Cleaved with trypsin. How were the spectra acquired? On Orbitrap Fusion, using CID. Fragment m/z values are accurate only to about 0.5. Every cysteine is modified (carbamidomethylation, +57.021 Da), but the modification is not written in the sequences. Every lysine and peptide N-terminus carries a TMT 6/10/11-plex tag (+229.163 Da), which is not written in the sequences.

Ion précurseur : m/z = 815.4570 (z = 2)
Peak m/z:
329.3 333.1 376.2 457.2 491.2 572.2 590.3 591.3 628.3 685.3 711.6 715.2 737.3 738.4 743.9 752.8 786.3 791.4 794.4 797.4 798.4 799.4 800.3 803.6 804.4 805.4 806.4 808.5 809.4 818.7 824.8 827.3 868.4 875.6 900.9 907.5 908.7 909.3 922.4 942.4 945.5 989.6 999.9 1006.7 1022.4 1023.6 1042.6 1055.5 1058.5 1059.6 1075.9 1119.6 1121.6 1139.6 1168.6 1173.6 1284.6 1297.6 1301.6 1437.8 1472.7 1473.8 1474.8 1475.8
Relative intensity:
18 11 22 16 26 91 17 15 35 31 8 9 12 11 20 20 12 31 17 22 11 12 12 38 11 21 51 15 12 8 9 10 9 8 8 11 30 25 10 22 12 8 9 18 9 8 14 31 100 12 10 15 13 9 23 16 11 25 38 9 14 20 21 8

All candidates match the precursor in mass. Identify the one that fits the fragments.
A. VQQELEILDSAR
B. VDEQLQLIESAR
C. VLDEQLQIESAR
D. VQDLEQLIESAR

D, namely VQDLEQLIESAR. Ion types: b and y; matched: 8 for A, 7 for B, 6 for C and 13 for D.

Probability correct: 99%
Annotation: 329.3 b1, 333.1 y3, 457.2 b2, 572.2 b3, 685.3 b4, 786.3 a5, 797.4 b5-NH3, 799.4 y7-NH3, 806.4 parent-H2O^2, 942.4 b6, 945.5 y8, 1055.5 b7, 1058.5 y9, 1059.6 y9 iso1, 1168.6 b8, 1173.6 y10, 1284.6 y11-NH3, 1297.6 b9, 1301.6 y11, 1437.8 b11-H2O